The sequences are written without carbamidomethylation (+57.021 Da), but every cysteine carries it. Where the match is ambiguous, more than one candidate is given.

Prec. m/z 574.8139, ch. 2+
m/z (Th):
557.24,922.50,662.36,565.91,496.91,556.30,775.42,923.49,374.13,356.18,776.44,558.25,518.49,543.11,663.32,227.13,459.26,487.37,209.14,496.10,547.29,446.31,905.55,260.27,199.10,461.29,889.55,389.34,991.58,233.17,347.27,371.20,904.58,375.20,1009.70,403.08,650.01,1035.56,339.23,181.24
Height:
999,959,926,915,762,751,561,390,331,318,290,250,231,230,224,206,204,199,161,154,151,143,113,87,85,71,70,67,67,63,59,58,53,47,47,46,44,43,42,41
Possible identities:
  [Delta:H(2)C(2)]-LSFISEGEIK	favoured, 75%
Neutral mass: 1147.613 Da
Annotated peaks:
922.50: y8
662.36: y6
565.91: precursor-18^2
556.30: b5-18
775.42: y7
923.49: y8+i
374.13: b3
356.18: b3-18
776.44: y7+i
663.32: y6+i
227.13: b2
459.26: a4
487.37: b4
209.14: b2-18
446.31: y4
905.55: y8-17
260.27: y2
199.10: a2
889.55: b8
389.34: y3
991.58: y9-18
371.20: y3-18
904.58: y8-18
375.20: b3+i
1009.70: y9

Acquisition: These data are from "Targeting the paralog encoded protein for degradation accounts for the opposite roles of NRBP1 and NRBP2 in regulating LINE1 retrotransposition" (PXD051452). The sample under study is from Homo sapiens. Sample conditions: strain: MCF-7; material: cells; extract: immunoprecipitate, in-gel trypsin digest. Proteolytic enzyme: trypsin. Fragment m/z values are accurate only to about 0.5.